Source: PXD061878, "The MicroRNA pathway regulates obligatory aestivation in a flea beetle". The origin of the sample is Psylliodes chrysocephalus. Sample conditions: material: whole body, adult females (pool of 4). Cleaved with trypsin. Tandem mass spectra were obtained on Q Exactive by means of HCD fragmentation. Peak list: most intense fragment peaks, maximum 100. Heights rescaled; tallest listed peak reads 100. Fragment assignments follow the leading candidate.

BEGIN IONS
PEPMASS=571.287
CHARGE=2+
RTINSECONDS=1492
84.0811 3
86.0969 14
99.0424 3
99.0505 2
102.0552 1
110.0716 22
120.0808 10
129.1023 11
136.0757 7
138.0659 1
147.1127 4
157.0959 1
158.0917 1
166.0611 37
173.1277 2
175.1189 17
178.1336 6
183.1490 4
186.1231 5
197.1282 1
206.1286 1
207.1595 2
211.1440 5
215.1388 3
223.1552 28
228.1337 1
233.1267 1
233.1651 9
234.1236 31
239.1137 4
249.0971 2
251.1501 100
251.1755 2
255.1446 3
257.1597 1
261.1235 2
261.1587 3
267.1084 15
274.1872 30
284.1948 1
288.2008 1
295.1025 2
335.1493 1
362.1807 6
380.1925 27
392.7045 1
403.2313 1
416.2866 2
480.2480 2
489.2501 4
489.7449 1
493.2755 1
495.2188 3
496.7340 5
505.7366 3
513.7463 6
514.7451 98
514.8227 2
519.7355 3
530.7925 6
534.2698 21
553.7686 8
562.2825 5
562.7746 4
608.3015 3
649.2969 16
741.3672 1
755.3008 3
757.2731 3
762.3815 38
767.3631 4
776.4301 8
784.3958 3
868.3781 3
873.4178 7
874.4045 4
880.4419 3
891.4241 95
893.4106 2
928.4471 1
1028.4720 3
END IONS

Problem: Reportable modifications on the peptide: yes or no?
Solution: No, there is none to report.

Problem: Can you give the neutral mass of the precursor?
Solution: 1140.559 Da; that is (m/z − 1.00728) times 2.

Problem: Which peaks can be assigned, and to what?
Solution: 175.1189 y1; 274.1872 y2; 403.2313 y3; 534.2698 y4; 649.2969 y5; 762.3815 y6; 891.4241 y7; 514.7451 y8++; 251.1501 b2; 380.1925 b3; 493.2755 b4; 608.3015 b5; 868.3781 b7; 158.0917 y1-NH3; 257.1597 y2-NH3; 873.4178 y7-H2O; 874.4045 y7-NH3; 505.7366 y8-H2O++; 362.1807 b3-H2O; 223.1552 a2; 562.2825 parent-H2O++; 562.7746 parent-NH3++; 239.1137 internal HE-CO; 249.0971 internal HE-H2O; 267.1084 internal HE; 495.2188 internal HELD; 86.0969 imm L/I; 102.0552 imm E; 110.0716 imm H

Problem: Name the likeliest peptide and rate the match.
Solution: {"LHELDMEVR": 0.99}

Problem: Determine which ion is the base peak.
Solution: mz=251.1501; ion=b2; description=the first 2 residues (LH), charge 1+

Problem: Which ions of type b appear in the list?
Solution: b2, b3, b4, b5 and b7.

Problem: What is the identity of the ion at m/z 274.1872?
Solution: That's y2 at m/z 274.1872, in other words the last 2 residues (VR), charge 1+.

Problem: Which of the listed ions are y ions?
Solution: y1, y2, y3, y4, y5, y6, y7 and y8.